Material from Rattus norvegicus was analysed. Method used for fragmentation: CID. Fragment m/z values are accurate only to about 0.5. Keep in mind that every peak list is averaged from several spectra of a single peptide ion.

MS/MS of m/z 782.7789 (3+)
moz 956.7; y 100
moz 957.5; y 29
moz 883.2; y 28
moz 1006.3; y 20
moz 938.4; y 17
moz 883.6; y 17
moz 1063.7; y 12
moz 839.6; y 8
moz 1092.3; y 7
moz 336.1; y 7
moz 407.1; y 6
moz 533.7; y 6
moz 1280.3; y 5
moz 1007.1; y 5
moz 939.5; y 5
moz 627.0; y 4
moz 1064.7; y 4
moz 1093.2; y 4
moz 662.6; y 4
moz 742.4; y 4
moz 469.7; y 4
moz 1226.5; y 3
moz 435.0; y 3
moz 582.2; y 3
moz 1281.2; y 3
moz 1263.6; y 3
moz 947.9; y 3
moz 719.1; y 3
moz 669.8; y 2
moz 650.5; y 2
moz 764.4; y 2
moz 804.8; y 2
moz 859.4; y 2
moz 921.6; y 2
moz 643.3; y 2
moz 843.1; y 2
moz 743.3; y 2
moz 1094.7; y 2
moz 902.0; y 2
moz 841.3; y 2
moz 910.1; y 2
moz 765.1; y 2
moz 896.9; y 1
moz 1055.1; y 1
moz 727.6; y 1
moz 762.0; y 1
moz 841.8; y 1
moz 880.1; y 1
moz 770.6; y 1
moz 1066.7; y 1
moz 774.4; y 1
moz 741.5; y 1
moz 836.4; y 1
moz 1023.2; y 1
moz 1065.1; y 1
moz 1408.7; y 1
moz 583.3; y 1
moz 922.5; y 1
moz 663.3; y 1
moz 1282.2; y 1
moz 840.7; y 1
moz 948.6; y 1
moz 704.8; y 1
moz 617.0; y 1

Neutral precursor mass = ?
(m/z − 1.00728) × 3 = 2345.315 Da.

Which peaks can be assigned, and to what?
[(742.4, "y7+"), (938.4, "y9+ +PV"), (469.7, "y9++"), (533.7, "y10++ +K"), (627.0, "y11++ +W"), (662.6, "y12++ +A"), (719.1, "y13++ +I"), (839.6, "y15++ +LQ"), (883.2, "y16++ +S"), (956.7, "y17++ +F"), (1063.7, "y19++ +DV"), (336.1, "b3+ +YGD"), (435.0, "b4+ +V"), (582.2, "b5+ +F"), (407.1, "a4+"), (1006.3, "y18++ or b9-NH3+"), (583.3, "b5+ M+1"), (743.3, "y7+ M+1"), (939.5, "y9+ M+1")]

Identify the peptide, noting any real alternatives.
YGDVFSLQIAWKPVVVINGLK (confidence 0.99)